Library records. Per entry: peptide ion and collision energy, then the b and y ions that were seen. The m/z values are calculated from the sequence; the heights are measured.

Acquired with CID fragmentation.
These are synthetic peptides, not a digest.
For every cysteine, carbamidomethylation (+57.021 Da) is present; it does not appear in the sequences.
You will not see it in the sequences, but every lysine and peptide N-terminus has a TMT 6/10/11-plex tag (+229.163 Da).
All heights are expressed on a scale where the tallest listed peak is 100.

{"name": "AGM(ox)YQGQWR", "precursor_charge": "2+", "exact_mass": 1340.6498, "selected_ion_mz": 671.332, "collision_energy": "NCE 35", "data": [[273.643,24,"y4 2+"],[301.207,58,"b1"],[337.672,2,"y5 2+"],[358.229,17,"b2"],[361.198,21,"y2"],[489.257,10,"y3"],[492.721,1,"y7 2+"],[505.264,45,"b3"],[521.232,2,"y8 2+"],[546.278,41,"y4"],[674.337,8,"y5"],[796.386,69,"b5"],[837.400,50,"y6"],[853.408,31,"b6"],[981.466,100,"b7"],[984.436,11,"y7"],[1041.457,62,"y8"],[1167.545,54,"b8"]]}

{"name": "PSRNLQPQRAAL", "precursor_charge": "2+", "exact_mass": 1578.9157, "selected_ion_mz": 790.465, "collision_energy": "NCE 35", "data": [[414.255,2,"b2"],[430.277,2,"y4"],[463.274,5,"b6 2+"],[570.356,8,"b3"],[575.830,8,"b8 2+"],[583.841,2,"y10 2+"],[653.881,62,"b9 2+"],[655.389,30,"y6"],[684.399,12,"b4"],[689.399,32,"b10 2+"],[724.918,100,"b11 2+"],[783.447,5,"y7"],[797.483,8,"b5"],[896.531,12,"y8"],[925.542,48,"b6"],[1010.574,18,"y9"],[1150.653,8,"b8"]]}

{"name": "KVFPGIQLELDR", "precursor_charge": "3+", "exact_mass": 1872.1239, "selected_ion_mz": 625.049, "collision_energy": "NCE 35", "data": [[175.119,1,"y1"],[294.218,18,"b1 2+"],[343.752,38,"b2 2+"],[403.230,56,"y3"],[417.286,100,"b3 2+"],[443.753,2,"y7 2+"],[465.812,4,"b4 2+"],[494.323,23,"b5 2+"],[520.790,15,"y9 2+"],[532.273,6,"y4"],[550.865,16,"b6 2+"],[587.428,6,"b1"],[594.325,2,"y10 2+"],[614.895,19,"b7 2+"],[645.357,10,"y5"],[671.437,20,"b8 2+"],[686.497,7,"b2"],[735.958,54,"b9 2+"],[773.415,10,"y6"],[792.500,8,"b10 2+"],[833.565,15,"b3"],[850.013,83,"b11 2+"],[886.499,2,"y7"],[943.521,6,"y8"],[987.639,1,"b5"],[1040.573,42,"y9"],[1100.723,4,"b6"],[1187.642,5,"y10"],[1228.782,1,"b7"],[1286.710,2,"y11"]]}

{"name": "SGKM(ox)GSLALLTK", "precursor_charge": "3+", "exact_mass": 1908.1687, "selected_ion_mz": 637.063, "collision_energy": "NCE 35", "data": [[376.276,50,"y1"],[477.323,100,"y2"],[568.331,50,"b7 2+"],[590.407,75,"y3"],[603.849,75,"b8 2+"],[660.391,50,"b9 2+"],[703.492,50,"y4"],[716.934,75,"b10 2+"],[767.457,25,"b11 2+"],[774.529,50,"y5"],[878.517,25,"b4"]]}

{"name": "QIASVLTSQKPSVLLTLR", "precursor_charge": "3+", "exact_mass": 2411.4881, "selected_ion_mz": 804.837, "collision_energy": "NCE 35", "data": [[288.203,1,"y2"],[358.229,24,"b1"],[389.251,2,"y3"],[471.313,20,"b2"],[502.335,4,"y4"],[542.350,14,"b3"],[615.419,7,"y5"],[628.419,12,"y9 2+"],[629.382,18,"b4"],[692.448,10,"y10 2+"],[714.487,4,"y6"],[728.450,22,"b5"],[735.964,27,"y11 2+"],[757.969,100,"b10 2+"],[786.488,20,"y12 2+"],[841.534,21,"b6"],[843.030,17,"y13 2+"],[850.011,9,"b12 2+"],[892.564,9,"y14 2+"],[898.572,80,"y8"],[899.546,48,"b13 2+"],[936.080,28,"y15 2+"],[942.582,10,"b7"],[956.088,17,"b14 2+"],[971.599,51,"y16 2+"],[1012.630,23,"b15 2+"],[1028.141,55,"y17 2+"],[1029.614,13,"b8"],[1063.153,17,"b16 2+"],[1119.696,15,"b17 2+"],[1157.673,8,"b9"],[1255.830,7,"y9"],[1383.889,3,"y10"],[1470.921,5,"y11"],[1514.931,1,"b10"],[1571.968,4,"y12"],[1685.052,1,"y13"]]}

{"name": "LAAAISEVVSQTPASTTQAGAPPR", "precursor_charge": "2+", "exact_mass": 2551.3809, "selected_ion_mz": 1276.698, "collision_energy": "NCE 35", "data": [[369.224,7,"y3"],[414.291,9,"b2"],[440.262,1,"y4"],[485.328,14,"b3"],[497.283,4,"y5"],[556.366,25,"b4"],[568.320,4,"y6"],[669.450,31,"b5"],[696.379,3,"y7"],[756.482,11,"b6"],[797.426,7,"y8"],[885.524,32,"b7"],[898.474,6,"y9"],[898.961,1,"y18 2+"],[984.593,56,"b8"],[985.506,26,"y10"],[1056.543,4,"y11"],[1083.661,69,"b9"],[1105.574,2,"y23 2+"],[1153.596,100,"y12"],[1170.693,17,"b10"],[1254.644,45,"y13"],[1298.752,15,"b11"],[1382.702,21,"y14"],[1399.799,51,"b12"],[1469.734,71,"y15"],[1567.889,5,"b14"],[1568.803,48,"y16"],[1654.921,2,"b15"],[1667.871,19,"y17"],[1755.969,1,"b16"],[1796.914,10,"y18"],[1857.017,1,"b17"],[1883.946,34,"y19"],[1985.075,4,"b18"],[1997.030,9,"y20"]]}

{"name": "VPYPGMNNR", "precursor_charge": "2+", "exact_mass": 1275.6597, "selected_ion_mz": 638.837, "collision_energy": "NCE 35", "data": [[329.239,36,"b1"],[589.355,9,"b3"],[688.320,8,"y6"],[851.383,1,"y7"],[874.469,2,"b6"],[948.436,100,"y8"],[988.512,1,"b7"],[1102.555,2,"b8"]]}